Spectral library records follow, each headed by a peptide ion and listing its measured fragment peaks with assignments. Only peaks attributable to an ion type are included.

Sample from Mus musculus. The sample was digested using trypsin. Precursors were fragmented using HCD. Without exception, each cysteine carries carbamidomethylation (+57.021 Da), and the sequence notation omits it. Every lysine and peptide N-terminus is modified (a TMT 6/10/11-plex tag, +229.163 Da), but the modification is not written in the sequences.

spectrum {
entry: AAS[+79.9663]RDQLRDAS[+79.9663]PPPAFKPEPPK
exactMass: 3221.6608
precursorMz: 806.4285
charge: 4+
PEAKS
101.072 -> 45 = imm. Q
102.056 -> 122 = imm. E
120.081 -> 45 = imm. F
230.171 -> 999 = tag ion
273.214 -> 52 = a1
372.244 -> 48 = b2
376.277 -> 463 = y1
473.330 -> 387 = y2
570.383 -> 890 = y3
577.374 -> 56 = y6++
612.840 -> 55 = b9-H3PO4++
648.355 -> 127 = b10-H3PO4++
650.906 -> 47 = y7++
712.393 -> 169 = b5-H3PO4
731.851 -> 49 = b11-H3PO4++
734.951 -> 170 = y9++
783.477 -> 162 = y10++
783.979 -> 189 = y10++ 13C
796.479 -> 302 = y5
832.002 -> 174 = y11++
867.534 -> 102 = PPPAFK internal
}
Match probability: 0.99

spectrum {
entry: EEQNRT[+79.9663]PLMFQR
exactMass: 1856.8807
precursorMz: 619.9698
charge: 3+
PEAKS
101.072 -> 221 = imm. Q
104.054 -> 45 = imm. M
112.088 -> 225 = imm. R-NH3
120.081 -> 431 = imm. F
157.109 -> 57 = y1-H2O
158.093 -> 77 = y1-NH3
175.120 -> 626 = y1
183.150 -> 48 = PL-CO internal
211.145 -> 150 = PL internal
230.171 -> 317 = tag ion
276.135 -> 70 = FQ internal
286.152 -> 118 = y2-NH3
331.218 -> 43 = a1
359.214 -> 245 = b1
443.734 -> 244 = b5++
450.248 -> 144 = y3
485.253 -> 940 = b6-H3PO4++
488.258 -> 279 = b2
581.286 -> 243 = y4
587.310 -> 999 = precursor-H3PO4+++
588.323 -> 67 = a3
590.322 -> 313 = b8-H3PO4++
613.965 -> 58 = precursor-H2O+++
616.315 -> 69 = b3
655.842 -> 290 = b9-H3PO4++
694.371 -> 82 = y5
701.357 -> 57 = y11-H3PO4++
730.360 -> 69 = b4
791.425 -> 972 = y6
874.464 -> 62 = y7-H3PO4
}
Match probability: 0.99

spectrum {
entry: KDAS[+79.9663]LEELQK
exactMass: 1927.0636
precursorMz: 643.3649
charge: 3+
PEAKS
102.056 -> 66 = imm. E
230.171 -> 671 = tag ion
351.732 -> 676 = b2++
376.277 -> 512 = y1
387.251 -> 110 = b3++
421.762 -> 375 = b4-H3PO4++
478.304 -> 174 = b5-H3PO4++
487.310 -> 126 = y2-NH3
504.336 -> 262 = y2
542.826 -> 261 = b6-H3PO4++
607.347 -> 397 = b7-H3PO4++
610.705 -> 999 = precursor-H3PO4+++
617.420 -> 188 = y3
663.888 -> 92 = b8-H3PO4++
685.425 -> 53 = b2-NH3
702.458 -> 69 = b2
727.919 -> 44 = b9-H3PO4++
746.463 -> 152 = y4
875.507 -> 93 = y5
1128.657 -> 67 = y8-H3PO4
1213.681 -> 68 = b7-H3PO4
}
Match probability: 0.99